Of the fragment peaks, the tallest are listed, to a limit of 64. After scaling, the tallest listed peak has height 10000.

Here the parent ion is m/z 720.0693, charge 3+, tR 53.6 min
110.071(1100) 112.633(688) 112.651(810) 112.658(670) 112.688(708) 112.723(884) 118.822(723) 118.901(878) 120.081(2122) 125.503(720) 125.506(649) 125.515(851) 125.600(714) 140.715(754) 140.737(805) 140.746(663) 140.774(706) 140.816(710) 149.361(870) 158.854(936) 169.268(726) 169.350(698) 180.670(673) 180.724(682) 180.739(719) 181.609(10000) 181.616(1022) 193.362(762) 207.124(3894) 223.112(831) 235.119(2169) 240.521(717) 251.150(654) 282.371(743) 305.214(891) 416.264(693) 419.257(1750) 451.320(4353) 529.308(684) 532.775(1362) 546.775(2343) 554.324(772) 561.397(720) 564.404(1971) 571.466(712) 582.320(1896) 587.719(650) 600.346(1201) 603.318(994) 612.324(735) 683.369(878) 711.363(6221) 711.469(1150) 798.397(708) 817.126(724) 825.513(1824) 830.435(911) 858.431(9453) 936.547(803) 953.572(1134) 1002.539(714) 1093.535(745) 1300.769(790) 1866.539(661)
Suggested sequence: [+304.2071]-NYEFPHLQNFIK[+304.2071]
Estimated probability: 0.99
Lower-ranked matches: none close
Explained intensity: 54%
Backbone bonds with an ion: 10 of 11
From protein: Bis(5'-adenosyl)-triphosphatase ENPP4 (ENPP4, Q9Y6X5)
Residues: 43-54
Taxon: Homo sapiens
Observed mass: 2157.186 Da
Annotation: Imm-H = 110.071; Imm-F = 120.081; internal-PH-CO = 207.124; internal-PH = 235.119; internal-HL = 251.150; intact tag = 305.214; b1 = 419.257; y1 = 451.320; b6^2+ = 546.775; a2 = 554.324; y2 = 564.404; b2 = 582.320; b7^2+ = 603.318; a3 = 683.369; b3 = 711.363; y3 = 711.469; y4 = 825.513; a4 = 830.435; b4 = 858.431; y5-NH3 = 936.547; y5 = 953.572; y8 = 1300.769

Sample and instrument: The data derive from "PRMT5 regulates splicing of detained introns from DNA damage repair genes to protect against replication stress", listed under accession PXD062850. Sampled organism(s): Homo sapiens. Urea lysis, reduction and alkylation, chloroform-methanol precipitation, LysC/trypsin digestion, TMT labelling, basic pH reversed-phase fractionation (96 concatenated to 24, 12 analysed), LC-MS/MS on Orbitrap Eclipse. Experimental condition: material: Merkel cell carcinoma cells. Protein digestion was performed with trypsin. Fragmentation: HCD; instrument: Orbitrap Eclipse.